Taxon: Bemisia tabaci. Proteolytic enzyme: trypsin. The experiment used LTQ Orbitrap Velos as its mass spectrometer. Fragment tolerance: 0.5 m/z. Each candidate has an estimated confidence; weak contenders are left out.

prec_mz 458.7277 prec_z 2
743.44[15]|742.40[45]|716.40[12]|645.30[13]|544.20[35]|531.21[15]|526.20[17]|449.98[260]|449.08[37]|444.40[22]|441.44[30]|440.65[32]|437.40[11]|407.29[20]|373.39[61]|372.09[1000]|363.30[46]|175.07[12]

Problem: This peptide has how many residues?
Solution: It has 9 residues.

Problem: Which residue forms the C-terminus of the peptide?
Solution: It is arginine (R).

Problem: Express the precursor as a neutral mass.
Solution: Neutral mass = 2 × (m/z − 1.00728) = 915.441 Da.

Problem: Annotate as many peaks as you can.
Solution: 373.39 (y3 +PTR) | 444.40 (y4 +A) | 372.09 (y7^2 +PNS) | 544.20 (b6) | 526.20 (b6-H2O) | 449.98 (parent-H2O^2)

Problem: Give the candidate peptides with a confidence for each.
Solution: SSPNSAPTR
Probability: 0.99